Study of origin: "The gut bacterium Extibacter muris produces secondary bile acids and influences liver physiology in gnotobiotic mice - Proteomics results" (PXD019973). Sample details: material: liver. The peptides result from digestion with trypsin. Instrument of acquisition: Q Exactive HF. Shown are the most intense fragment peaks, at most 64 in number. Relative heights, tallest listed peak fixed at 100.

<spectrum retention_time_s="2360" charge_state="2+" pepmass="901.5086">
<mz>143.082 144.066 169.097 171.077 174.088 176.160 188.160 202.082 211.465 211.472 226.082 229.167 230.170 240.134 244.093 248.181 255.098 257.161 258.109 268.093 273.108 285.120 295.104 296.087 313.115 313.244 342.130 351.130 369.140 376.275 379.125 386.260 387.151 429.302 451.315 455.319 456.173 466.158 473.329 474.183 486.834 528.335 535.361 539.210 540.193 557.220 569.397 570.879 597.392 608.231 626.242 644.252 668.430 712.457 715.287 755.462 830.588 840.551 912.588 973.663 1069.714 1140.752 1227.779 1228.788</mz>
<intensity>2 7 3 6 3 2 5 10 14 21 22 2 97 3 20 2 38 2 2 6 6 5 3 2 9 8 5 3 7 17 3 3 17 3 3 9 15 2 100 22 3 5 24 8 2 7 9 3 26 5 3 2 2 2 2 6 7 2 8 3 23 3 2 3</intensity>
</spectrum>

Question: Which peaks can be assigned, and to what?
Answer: y(1) = 376.275, y(2) = 473.329, y(3) = 830.588, y(6) = 1069.714, y(6)++ = 535.361, y(7) = 1140.752, y(7)++ = 570.879, y(8) = 1227.779, b(1) = 144.066, b(2) = 273.108, b(3) = 387.151, b(4) = 474.183, y(2)-H2O = 455.319, b(2)-H2O = 255.098, b(3)-H2O = 369.140, b(4)-H2O = 456.173, b(5)-H2O = 557.220, b(6)-H2O = 644.252, b(7)-H2O = 715.287, int AA = 143.082, int AP = 169.097, int NS-CO = 174.088, int NS = 202.082, int EN-H2O = 226.082, int APA = 240.134, int EN = 244.093, int AK[TMT6plex] = 429.302, int PAAK[TMT6plex] = 597.392, whole tag = 230.170, y(8) iso1 = 1228.788

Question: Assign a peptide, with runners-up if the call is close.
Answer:
1) [Acetyl]-TENSTSAPAAK[TMT6plex]PK[TMT6plex], almost certain

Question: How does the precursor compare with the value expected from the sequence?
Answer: The calculated value is m/z 901.5066, and the resulting error is +2.2 ppm.

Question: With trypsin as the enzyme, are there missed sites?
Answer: The peptide contains none.